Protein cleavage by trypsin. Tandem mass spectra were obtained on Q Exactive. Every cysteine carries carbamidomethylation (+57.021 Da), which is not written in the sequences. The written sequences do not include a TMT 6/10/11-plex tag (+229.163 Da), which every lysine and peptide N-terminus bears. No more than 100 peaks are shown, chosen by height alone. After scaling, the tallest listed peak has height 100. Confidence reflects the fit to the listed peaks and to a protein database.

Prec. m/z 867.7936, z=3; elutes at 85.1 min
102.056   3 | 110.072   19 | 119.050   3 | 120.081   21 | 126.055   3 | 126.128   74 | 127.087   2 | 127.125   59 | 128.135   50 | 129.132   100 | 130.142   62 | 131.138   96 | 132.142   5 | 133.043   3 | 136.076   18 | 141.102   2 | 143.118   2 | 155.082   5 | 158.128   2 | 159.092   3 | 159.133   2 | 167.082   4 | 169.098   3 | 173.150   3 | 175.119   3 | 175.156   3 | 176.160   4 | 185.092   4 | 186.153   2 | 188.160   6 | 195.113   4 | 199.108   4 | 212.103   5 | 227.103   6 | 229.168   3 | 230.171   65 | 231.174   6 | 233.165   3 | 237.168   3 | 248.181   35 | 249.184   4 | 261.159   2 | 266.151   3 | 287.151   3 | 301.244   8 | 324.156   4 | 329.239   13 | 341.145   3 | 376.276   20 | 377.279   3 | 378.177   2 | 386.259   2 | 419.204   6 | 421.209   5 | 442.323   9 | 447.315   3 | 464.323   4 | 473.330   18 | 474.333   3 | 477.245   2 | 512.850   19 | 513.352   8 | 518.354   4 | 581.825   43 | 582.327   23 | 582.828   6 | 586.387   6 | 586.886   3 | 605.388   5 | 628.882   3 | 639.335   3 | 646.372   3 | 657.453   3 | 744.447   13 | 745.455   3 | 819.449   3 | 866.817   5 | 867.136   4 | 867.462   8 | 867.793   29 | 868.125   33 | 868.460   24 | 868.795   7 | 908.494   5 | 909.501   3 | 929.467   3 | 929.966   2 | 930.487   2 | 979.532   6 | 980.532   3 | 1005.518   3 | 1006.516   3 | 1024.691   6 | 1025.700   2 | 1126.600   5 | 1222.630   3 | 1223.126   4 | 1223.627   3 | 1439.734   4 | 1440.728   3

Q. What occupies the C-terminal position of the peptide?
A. Lysine, symbol K.

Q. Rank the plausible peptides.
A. VLYSSEAFPTN(+0.98)FRDPEAAK
Confidence: high
Also possible: nothing close

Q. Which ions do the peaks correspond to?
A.
m/z 102.056: E immonium
m/z 120.081: F immonium
m/z 126.128: tag reporter
m/z 127.125: tag reporter
m/z 128.135: tag reporter
m/z 129.132: tag reporter
m/z 130.142: tag reporter
m/z 131.138: tag reporter
m/z 132.142: tag reporter M+1
m/z 136.076: Y immonium
m/z 230.171: tag ion
m/z 231.174: tag ion M+1
m/z 301.244: a1
m/z 329.239: b1
m/z 376.276: y1
m/z 377.279: y1 M+1
m/z 419.204: internal N(+0.98)FR
m/z 442.323: b2
m/z 447.315: y2
m/z 518.354: y3
m/z 581.825: y8^2+
m/z 582.327: y8^2+ M+1
m/z 582.828: y8^2+ M+2
m/z 605.388: b3
m/z 639.335: y9^2+
m/z 744.447: y5
m/z 745.455: y5 M+1
m/z 867.793: parent^3+
m/z 868.125: parent^3+ M+1
m/z 868.460: parent^3+ M+2
m/z 868.795: parent^3+ M+3
m/z 908.494: b6
m/z 909.501: b6 M+1
m/z 929.467: b14^2+
m/z 929.966: b14^2+ M+1
m/z 979.532: b7
m/z 980.532: b7 M+1
m/z 1126.600: b8
m/z 1439.734: b11
m/z 1440.728: b11 M+1

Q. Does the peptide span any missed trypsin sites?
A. No cut occurred after R13, so the count is 1.